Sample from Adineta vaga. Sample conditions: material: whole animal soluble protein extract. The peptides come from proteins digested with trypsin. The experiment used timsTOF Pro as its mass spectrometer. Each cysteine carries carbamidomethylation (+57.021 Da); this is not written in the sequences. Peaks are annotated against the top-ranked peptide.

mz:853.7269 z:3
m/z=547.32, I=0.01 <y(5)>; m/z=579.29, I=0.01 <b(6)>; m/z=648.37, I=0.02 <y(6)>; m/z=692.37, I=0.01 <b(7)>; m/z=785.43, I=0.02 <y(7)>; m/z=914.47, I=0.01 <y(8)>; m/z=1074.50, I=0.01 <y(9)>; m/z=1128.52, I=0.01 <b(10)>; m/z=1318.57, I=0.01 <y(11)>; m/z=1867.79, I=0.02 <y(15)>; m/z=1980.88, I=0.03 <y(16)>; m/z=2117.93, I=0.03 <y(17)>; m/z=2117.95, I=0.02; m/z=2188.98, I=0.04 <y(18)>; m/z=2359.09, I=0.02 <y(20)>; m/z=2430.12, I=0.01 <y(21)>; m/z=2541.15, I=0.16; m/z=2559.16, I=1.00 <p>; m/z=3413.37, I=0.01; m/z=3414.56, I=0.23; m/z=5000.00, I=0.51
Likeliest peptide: EAGLAHLCEFIEDCEHTSLATR 90%
Mods: only the fixed ones | Precursor error: +2.3 ppm | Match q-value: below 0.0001